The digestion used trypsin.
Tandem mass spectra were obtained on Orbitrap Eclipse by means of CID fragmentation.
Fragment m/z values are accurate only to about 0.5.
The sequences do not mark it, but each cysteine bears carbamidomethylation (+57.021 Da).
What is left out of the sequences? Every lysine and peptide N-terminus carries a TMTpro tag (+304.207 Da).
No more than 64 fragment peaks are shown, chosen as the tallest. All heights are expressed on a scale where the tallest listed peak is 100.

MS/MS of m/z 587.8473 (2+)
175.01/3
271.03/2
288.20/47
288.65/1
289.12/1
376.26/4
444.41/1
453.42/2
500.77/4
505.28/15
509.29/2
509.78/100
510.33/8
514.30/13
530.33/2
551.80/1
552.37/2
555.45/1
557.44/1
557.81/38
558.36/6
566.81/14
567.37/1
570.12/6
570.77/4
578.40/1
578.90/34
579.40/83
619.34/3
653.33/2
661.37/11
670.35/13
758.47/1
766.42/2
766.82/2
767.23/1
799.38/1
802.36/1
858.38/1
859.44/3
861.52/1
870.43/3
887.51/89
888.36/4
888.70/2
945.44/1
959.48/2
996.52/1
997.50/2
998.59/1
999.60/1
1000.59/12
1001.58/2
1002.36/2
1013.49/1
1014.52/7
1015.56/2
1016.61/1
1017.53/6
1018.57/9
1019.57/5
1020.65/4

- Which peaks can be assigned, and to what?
  y1 +R at 175.01, y2 +L at 288.20, y4 +PE at 514.30, y5 +R at 670.35, b1 +A at 376.26, b2 +E at 505.28, b3 +R at 661.37, b4 +P at 758.47, b5 +E at 887.51, b6 +L at 1000.59, b6 2+ at 500.77, b5-NH3 at 870.43, a5 at 859.44, precursor-H2O 2+ at 578.90, b5 isotope at 888.36, b6 isotope at 1001.58

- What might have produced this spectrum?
  AERPELR
Reliability: near certain